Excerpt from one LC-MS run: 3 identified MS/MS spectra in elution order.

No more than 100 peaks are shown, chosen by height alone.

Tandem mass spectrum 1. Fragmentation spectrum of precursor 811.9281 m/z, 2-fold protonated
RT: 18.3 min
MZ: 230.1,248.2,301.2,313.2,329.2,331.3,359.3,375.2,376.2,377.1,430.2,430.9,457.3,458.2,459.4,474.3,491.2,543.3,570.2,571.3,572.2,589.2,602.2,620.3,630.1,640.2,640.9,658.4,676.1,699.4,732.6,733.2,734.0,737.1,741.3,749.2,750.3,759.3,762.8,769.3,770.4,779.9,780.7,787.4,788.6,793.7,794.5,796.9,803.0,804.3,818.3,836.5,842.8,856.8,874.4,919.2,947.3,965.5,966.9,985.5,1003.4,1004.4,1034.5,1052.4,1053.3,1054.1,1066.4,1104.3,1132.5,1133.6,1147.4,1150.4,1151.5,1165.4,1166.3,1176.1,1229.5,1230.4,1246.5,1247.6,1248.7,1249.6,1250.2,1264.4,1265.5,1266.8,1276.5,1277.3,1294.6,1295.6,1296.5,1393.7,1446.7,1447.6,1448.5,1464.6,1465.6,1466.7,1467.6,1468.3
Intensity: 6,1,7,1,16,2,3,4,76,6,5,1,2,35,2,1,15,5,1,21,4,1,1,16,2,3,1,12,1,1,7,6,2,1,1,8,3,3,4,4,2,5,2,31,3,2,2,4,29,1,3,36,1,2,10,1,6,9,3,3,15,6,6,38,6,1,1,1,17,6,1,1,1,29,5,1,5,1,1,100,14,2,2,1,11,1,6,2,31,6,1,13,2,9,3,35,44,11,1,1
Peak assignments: y1 +K[TMT6plex] at 376.2, y2 +D at 491.2, y3 +E at 620.3, y4 +E at 749.2, y5 +S at 836.5, y6 +E at 965.5, y7 +S at 1052.4, y8 +L at 1165.4, y9 +E at 1294.6, b1 +[TMT6plex]-V at 329.2, b2 +E at 458.2, b3 +L at 571.3, b4 +S at 658.4, b5 +E at 787.4, b6 +S at 874.4, b7 +E at 1003.4, b8 +E at 1132.5, b9 +D at 1247.6, y1-NH3 at 359.3, y5-H2O at 818.3, y6-H2O at 947.3, y7-H2O at 1034.5, y9-H2O at 1276.5, b4-H2O at 640.2, b5-H2O at 769.3, b7-H2O at 985.5, b9-H2O at 1229.5, a1 at 301.2, a2 at 430.2, a3 at 543.3, a5 at 759.3, precursor-H2O 2+ at 803.0, y1 M+1 at 377.1, b2 M+1 at 459.4, b3 M+1 at 572.2, y4 M+1 at 750.3, b5-H2O M+1 at 770.4, b7 M+1 at 1004.4, y7 M+1 at 1053.3, b8 M+1 at 1133.6, y8 M+1 at 1166.3, b9-H2O M+1 at 1230.4, b9 M+1 at 1248.7, y9-H2O M+1 at 1277.3, y9 M+1 at 1295.6
ID: [TMT6plex]-VELSESEEDK[TMT6plex] [secure]
PTMs: a TMT 6/10/11-plex tag on the N-terminus and a TMT 6/10/11-plex tag on K10
Calculated mass: 1621.8452 Da
Precursor mass error: -2.2 ppm
Share of listed intensity explained: 75%
Residues whose order the peaks leave open: none

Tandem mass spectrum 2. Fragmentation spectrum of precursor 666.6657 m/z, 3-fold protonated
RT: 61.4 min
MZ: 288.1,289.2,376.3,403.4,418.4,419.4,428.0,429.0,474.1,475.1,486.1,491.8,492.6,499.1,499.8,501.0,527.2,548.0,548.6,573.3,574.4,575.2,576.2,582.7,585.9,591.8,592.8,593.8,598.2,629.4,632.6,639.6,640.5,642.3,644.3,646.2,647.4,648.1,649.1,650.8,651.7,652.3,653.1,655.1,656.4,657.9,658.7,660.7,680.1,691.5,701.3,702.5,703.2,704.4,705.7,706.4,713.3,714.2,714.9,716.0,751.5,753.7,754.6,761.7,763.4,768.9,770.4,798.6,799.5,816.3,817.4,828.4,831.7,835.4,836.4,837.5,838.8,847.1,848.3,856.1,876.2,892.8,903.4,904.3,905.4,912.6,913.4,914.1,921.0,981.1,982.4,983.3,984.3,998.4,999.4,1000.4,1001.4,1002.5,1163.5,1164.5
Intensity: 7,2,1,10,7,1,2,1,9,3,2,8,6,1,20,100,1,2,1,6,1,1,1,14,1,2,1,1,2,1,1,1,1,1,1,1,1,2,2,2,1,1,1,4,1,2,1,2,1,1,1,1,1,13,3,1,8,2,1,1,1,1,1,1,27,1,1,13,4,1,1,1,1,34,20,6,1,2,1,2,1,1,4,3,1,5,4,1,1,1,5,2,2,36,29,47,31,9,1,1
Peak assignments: y2 +LR at 288.1, y3 +D at 403.4, y4 +A at 474.1, y5 +V at 573.3, y8 +SDQ at 903.4, y9 +P at 1000.4, y9 2+ at 501.0, b4 at 704.4, b5 +M at 835.4, b6 +Y at 998.4, b6 2+ at 499.8, b10 2+ at 713.3, b11 2+ +V at 763.4, b12 2+ +A at 798.6, b14 2+ +DL at 912.6, y9-H2O 2+ at 491.8, b13-H2O 2+ at 847.1, y10 2+ or b8-H2O 2+ at 582.7, precursor-H2O 3+ at 660.7, y4 M+1 at 475.1, y5 M+1 at 574.4, b5 M+1 at 836.4, b6 M+1 at 999.4, y9 M+1 at 1001.4
ID: [TMT6plex]-MTIEMYPSDQVADLR [secure]
PTMs: a TMT 6/10/11-plex tag on the N-terminus
Calculated mass: 1996.9801 Da
Precursor mass error: -2.4 ppm
Share of listed intensity explained: 78%
Residues whose order the peaks leave open: M1-E4, S8-Q10

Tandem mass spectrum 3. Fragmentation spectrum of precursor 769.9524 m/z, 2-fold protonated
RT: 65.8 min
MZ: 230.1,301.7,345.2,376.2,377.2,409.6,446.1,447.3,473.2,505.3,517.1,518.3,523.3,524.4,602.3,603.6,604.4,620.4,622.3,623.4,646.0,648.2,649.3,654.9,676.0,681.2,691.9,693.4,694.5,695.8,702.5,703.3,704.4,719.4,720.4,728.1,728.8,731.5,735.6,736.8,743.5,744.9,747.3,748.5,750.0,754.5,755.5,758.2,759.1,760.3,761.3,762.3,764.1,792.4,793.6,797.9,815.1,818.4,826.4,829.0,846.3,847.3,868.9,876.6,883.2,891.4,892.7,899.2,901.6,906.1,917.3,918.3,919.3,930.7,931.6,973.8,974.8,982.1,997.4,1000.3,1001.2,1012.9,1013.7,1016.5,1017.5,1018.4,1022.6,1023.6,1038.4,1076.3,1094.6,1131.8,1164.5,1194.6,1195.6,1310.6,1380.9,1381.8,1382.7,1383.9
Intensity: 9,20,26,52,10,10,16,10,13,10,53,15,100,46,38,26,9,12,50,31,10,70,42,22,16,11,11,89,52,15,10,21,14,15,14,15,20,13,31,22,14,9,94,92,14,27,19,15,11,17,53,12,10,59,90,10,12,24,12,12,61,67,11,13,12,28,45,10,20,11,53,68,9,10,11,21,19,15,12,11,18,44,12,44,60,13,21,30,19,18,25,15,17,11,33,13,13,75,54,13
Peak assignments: y1 +K[TMT6plex] at 376.2, y2 +F at 523.3, y3 +V at 622.3, y4 +A at 693.4, y5 +V at 792.4, y6 +V at 891.4, y7 +M at 1022.6, y9 +TA at 1194.6, b1 +[TMT6plex]-D at 345.2, b2 +T at 446.1, b3 +A at 517.1, b4 +M at 648.2, b5 +V at 747.3, b6 +V at 846.3, b7 +A at 917.3, b8 +V at 1016.5, y2-H2O at 505.3, a6 at 818.4, precursor-H2O 2+ at 761.3, y1 M+1 at 377.2, b3 M+1 at 518.3, y2 M+1 at 524.4, y4 M+1 at 694.5
ID: [TMT6plex]-DTAMVVAVFK[TMT6plex] [secure]
PTMs: a TMT 6/10/11-plex tag on the N-terminus and a TMT 6/10/11-plex tag on K10
Calculated mass: 1537.8944 Da
Precursor mass error: -2.7 ppm
Share of listed intensity explained: 38%
Residues whose order the peaks leave open: none

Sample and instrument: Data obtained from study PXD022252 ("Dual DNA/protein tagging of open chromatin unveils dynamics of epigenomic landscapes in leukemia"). Source organism: Homo sapiens. The study introduces iDAPT, a combined transposase/peroxidase method that tags DNA and proteins at accessible chromatin, and uses iDAPT-MS to identify proteins bound to open chromatin. It was applied to human leukemia cell lines, including granulocytic differentiation of acute promyelocytic leukemia cells. Conditions are multiplexed by TMT labelling within each run. Biotin-labelled nuclear lysates enriched on streptavidin beads, on-bead LysC/trypsin digestion, TMT labelling, pooling, basic reversed-phase fractionation into 24 fractions; nanoLC on Accucore C18, Orbitrap Fusion with SPS-MS3 TMT quantification. Sample conditions: material: nuclear lysate; extract: streptavidin enrichment of biotin-tagged chromatin proteins. enzyme=trypsin. Fragmentation was carried out by CID, with LTQ Orbitrap as the instrument. Fragment tolerance: 0.5 m/z.